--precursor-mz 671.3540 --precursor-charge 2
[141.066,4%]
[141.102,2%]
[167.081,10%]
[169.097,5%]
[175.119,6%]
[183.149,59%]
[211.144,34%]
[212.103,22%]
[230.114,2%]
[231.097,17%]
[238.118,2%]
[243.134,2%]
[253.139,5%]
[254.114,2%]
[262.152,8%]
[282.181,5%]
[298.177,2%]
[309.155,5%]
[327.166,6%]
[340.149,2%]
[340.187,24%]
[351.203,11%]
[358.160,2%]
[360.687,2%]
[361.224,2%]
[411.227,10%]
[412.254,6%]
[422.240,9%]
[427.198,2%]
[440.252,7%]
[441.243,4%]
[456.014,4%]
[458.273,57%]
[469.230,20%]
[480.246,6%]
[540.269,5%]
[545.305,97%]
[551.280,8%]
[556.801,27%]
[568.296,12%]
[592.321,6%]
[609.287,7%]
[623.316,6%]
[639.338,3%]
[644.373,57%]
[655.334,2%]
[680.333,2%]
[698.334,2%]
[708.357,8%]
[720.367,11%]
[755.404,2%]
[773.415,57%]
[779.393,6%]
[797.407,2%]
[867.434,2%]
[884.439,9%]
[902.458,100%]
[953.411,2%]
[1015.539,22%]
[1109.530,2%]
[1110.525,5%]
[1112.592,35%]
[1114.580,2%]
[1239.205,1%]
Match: ASAPIEEVSPVSR
Chance of being right: 0.99
Formula: C57H96N16O21; Calculated mass: 1340.6936 Da; Error: -0.1 ppm; Share of listed intensity explained: 86%; Backbone bonds with an ion: 11 of 12
Fragment assignments: b2-H2O (141.066) | AP-CO internal (141.102) | AP internal (169.097) | y1 (175.119) | PI-CO internal (183.149) | PI internal (211.144) | b3-H2O (212.103) | b3 (230.114) | IE internal (243.134) | y2 (262.152) | API internal (282.181) | b4-H2O (309.155) | b4 (327.166) | EEV-H2O internal (340.149) | PIE internal (340.187) | EEV internal (358.160) | y3 (361.224) | APIE internal (411.227) | a5 (412.254) | b5-H2O (422.240) | b5 (440.252) | y4-NH3 (441.243) | y4 (458.273) | PIEE internal (469.230) | y5 (545.305) | b6-H2O (551.280) | y10++ (556.801) | PIEEV internal (568.296) | y11++ (592.321) | y6 (644.373) | PIEEVS internal (655.334) | b7-H2O (680.333) | b7 (698.334) | y7-H2O (755.404) | y7 (773.415) | b8-H2O (779.393) | b8 (797.407) | b9 (884.439) | y8 (902.458) | y9 (1015.539) | y10 (1112.592)

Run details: The analysed material came from Homo sapiens. The fragmentation method was HCD.